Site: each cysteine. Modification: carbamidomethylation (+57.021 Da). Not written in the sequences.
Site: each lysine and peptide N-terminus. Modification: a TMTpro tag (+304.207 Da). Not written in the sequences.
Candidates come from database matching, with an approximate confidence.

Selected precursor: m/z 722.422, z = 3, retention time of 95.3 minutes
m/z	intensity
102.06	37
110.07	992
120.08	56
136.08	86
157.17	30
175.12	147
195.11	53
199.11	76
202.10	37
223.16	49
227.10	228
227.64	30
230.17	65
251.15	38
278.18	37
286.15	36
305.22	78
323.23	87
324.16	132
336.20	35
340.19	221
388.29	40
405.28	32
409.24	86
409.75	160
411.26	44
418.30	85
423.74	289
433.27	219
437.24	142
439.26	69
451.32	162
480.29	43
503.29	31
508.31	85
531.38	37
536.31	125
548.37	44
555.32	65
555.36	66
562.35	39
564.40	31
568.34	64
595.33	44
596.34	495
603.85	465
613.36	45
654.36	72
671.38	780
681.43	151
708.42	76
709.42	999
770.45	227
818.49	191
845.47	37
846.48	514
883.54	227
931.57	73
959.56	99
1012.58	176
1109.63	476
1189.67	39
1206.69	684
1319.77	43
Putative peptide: QYLHLPPEIVPASLQR
Confidence: 0.99
Chemical formula: C94[13C]7H162N24[15N]2O26; Theoretical neutral mass: 2164.2329 Da; Explained intensity: 86%; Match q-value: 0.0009; Protein match: Plectin (PLEC, Q15149); Organism: Homo sapiens; Measured neutral mass: 2164.244 Da
Ion assignments: y1 175.12; y4 503.29; y6 671.38; y6^2 336.20; y7 770.45; y8 883.54; y9 1012.58; y10 1109.63; y10^2 555.32; y11 1206.69; y11^2 603.85; y12 1319.77; b1 433.27; b2 596.34; b3 709.42; b4 846.48; b4^2 423.74; b5 959.56; b5^2 480.29; y2-NH3 286.15; y6-NH3 654.36; y11-NH3^2 595.33; a1 405.28; a2 568.34; a3 681.43; a4 818.49; a5 931.57; internal-PP 195.11; internal-PE-CO 199.11; internal-LH-CO 223.16; internal-PE 227.10; internal-LH 251.15; internal-PPE 324.16; internal-PEI 340.19; internal-LPPE 437.24; internal-PEIV 439.26; internal-PPEIV 536.31; imm E 102.06; imm H 110.07; imm Y 136.08; tag ion 305.22

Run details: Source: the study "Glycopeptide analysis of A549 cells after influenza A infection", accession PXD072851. The sample: organism: Homo sapiens; influenza A virus; strain: A549; material: cells; fraction: F13. enzyme=trypsin. Fragmented by HCD.